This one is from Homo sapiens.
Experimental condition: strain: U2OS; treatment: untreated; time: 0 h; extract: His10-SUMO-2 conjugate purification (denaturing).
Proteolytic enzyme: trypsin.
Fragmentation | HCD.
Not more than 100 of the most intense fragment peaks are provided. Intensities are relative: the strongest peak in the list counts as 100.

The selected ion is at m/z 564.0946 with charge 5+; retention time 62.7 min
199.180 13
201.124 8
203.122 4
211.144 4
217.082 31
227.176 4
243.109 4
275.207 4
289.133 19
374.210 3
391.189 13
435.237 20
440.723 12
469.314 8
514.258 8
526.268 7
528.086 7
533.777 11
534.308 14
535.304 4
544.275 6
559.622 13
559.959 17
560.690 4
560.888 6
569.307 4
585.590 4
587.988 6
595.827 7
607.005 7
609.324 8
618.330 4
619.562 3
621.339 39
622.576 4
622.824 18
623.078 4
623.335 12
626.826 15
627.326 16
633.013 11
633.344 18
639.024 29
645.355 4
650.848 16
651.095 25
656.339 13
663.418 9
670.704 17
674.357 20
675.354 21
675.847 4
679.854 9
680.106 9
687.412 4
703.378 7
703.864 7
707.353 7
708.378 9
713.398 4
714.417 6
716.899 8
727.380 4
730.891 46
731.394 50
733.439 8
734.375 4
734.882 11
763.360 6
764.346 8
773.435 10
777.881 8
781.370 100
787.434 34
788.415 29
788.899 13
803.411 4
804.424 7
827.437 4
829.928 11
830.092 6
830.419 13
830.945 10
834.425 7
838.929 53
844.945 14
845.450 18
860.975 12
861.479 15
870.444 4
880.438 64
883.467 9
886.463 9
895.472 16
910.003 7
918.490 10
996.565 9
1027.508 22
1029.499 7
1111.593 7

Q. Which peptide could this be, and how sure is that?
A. TDLSEHRFLLHGVGNIFVC[Carbamidomethyl]SVC[Carbamidomethyl]KK, 99%

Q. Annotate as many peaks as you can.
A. 217.082 b2; 275.207 y2; 391.189 y6²⁺; 435.237 y3; 440.723 y7²⁺; 514.258 y8²⁺; 534.308 y4; 559.622 b15³⁺; 559.959 b15³⁺ M+1; 560.690 precursor-NH3⁵⁺; 560.888 precursor-NH3⁵⁺ M+1; 621.339 y5; 675.354 b11²⁺; 703.864 b12²⁺; 734.375 y13²⁺; 763.360 y6-H2O; 764.346 y6-NH3; 781.370 y6; 829.928 b15-H2O²⁺; 830.419 b15-NH3²⁺; 838.929 b15²⁺; 880.438 y7; 886.463 b16-H2O²⁺; 895.472 b16²⁺; 1027.508 y8

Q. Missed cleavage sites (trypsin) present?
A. Total missed: 2 (after R7 and K23).